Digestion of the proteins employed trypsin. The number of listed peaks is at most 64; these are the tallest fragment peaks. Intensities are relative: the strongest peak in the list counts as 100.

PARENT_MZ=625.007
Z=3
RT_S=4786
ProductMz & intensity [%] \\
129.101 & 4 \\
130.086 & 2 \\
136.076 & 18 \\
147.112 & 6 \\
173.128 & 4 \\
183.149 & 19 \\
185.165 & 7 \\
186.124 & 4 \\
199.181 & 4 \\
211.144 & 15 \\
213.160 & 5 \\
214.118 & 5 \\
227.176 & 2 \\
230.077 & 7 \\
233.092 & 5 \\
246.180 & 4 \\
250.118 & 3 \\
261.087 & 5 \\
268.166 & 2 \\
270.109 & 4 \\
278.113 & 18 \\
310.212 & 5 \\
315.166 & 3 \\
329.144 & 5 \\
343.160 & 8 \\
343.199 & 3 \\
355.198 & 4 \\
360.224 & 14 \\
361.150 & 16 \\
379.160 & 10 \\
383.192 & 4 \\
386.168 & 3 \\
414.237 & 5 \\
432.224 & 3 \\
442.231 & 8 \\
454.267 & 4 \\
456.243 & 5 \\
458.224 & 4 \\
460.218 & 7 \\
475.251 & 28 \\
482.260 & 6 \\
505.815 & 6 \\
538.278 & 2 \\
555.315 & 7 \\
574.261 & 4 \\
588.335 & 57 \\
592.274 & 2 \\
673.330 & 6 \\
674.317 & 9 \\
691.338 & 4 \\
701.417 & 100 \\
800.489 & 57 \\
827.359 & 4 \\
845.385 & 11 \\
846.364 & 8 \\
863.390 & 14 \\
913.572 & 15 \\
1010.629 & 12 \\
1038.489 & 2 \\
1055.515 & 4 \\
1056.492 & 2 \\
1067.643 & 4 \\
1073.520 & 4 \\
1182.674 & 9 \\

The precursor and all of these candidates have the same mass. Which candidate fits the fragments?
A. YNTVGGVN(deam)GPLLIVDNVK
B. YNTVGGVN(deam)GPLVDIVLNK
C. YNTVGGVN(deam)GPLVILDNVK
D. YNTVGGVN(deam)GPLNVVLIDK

C
Counting the matched b and y ions gives 16 for A, 14 for B, 18 for C and 13 for D.

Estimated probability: 99%
Peak identities: 701.417: y6, 588.335: y5, 800.489: y7, 475.251: y4, 183.149: int PL-28, 278.113: b2, 136.076: immonium Y, 361.150: b3-18, 211.144: int PL, 913.572: y8, 863.390: b9, 360.224: y3, 1010.629: y9, 845.385: b9-18, 379.160: b3, 1182.674: y11, 674.317: b7-17, 343.160: int LDN, 442.231: int LDNV, 846.364: b9-17, 460.218: b4-18, 185.165: int LV-28, 230.077: int DN, 505.815: y9^2, 147.112: y1, 673.330: b7-18, 310.212: int PLV, 214.118: int NV, 329.144: int DNV, 456.243: int ILDN, 213.160: int LV, 261.087: b2-17, 383.192: int N(deam)GPL, 186.124: int NV-28, 691.338: b7, 574.261: b6-18, 246.180: y2, 1067.643: y10, 458.224: y4-17, 199.181: int IL-28, 129.101: y1-18, 1055.515: b11-18, 1073.520: b11, 270.109: int N(deam)GP, 343.199: y3-17, 315.166: int NTV, 250.118: a2, 227.176: int IL, 592.274: b6, 268.166: int GPL, 130.086: y1-17, 1056.492: b11-17